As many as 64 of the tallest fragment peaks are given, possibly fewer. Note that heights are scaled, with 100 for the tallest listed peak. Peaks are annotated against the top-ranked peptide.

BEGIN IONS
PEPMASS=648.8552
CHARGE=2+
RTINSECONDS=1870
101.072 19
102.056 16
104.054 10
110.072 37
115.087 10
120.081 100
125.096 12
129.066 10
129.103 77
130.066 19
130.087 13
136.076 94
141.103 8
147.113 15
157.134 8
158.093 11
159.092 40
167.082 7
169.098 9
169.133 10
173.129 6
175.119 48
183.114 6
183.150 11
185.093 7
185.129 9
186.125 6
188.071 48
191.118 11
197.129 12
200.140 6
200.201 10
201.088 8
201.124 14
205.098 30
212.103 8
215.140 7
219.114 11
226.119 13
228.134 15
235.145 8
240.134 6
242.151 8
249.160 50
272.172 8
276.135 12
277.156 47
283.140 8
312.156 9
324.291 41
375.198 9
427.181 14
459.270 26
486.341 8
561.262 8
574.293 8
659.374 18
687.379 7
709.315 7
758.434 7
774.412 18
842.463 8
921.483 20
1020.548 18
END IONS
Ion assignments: 120.081 -> Imm-F, 136.076 -> Imm-Y, 158.093 -> y1-NH3, 175.119 -> y1, 249.160 -> a2, 277.156 -> b2, 459.270 -> y4, 574.293 -> y5, 687.379 -> y6, 774.412 -> y7, 921.483 -> y8, 1020.548 -> y9
Best candidate: IYVFSLDGNLR
Estimated probability: 0.99
Calculated monoisotopic mass: 1295.6874 Da
Matched intensity: 38%
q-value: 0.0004
Source protein: HlyC/CorC family transporter (NITMOv2_2300, A0A0K2GCM9)
Residues: 207-217
Measured neutral mass: 1295.696 Da
Stretches of unproven order: I1-Y2, G8-L10

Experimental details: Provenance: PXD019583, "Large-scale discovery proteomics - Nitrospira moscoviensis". Source organism: Nitrospira moscoviensis. Sample conditions: strain: M-1; genome: NZ_CP011801.1; material: cells; medium: NOB mineral salts medium with nitrite; setting: membrane bioreactor, steady state; extract: membrane protein fraction (DDM solubilised). Protease used: trypsin. The mass spectrometer was Q Exactive.